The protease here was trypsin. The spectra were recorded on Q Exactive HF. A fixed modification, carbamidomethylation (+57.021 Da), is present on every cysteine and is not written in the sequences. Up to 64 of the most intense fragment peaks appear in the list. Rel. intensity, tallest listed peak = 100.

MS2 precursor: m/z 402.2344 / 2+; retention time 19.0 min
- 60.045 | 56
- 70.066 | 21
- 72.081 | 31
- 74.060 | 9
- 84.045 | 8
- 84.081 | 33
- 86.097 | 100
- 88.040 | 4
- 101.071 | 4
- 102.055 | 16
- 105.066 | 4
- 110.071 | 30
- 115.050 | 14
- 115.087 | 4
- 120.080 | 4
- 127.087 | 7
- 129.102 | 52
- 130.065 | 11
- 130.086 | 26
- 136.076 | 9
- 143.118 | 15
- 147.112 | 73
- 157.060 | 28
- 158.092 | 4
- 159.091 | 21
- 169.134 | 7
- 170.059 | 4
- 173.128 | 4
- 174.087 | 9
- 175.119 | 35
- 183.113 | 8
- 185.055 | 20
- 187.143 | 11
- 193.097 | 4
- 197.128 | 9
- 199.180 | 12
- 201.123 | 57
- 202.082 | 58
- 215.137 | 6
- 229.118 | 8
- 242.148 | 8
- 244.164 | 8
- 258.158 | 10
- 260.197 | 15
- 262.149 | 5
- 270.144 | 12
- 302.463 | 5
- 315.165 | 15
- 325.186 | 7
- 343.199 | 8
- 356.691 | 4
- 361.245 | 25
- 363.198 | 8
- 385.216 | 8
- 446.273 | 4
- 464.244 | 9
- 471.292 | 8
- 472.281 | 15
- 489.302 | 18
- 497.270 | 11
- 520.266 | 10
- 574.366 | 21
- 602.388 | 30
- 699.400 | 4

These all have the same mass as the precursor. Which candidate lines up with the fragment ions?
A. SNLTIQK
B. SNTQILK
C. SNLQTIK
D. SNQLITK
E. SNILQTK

Which one? C, SNLQTIK. Matched b and y ions by option: 5 for A, 4 for B, 7 for C, 4 for D and 5 for E.

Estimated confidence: firm, 99%
Ion assignments: {"a1": 60.045, "immonium T": 74.060, "immonium Q-NH3": 84.045, "immonium K-NH3": 84.081, "immonium L/I": 86.097, "immonium Q": 101.071, "y1-H2O": 129.102, "y1-NH3": 130.086, "y1": 147.112, "a2": 174.087, "b2-NH3": 185.055, "int(TI-CO)": 187.143, "int(TI-H2O)": 197.128, "b2": 202.082, "int(TI)": 215.137, "int(LQ)": 242.148, "y2": 260.197, "b3": 315.165, "int(LQT-H2O)": 325.186, "int(LQT)": 343.199, "y3": 361.245, "y4-H2O": 471.292, "y4-NH3": 472.281, "y4": 489.302, "y5": 602.388, "y6-NH3": 699.400}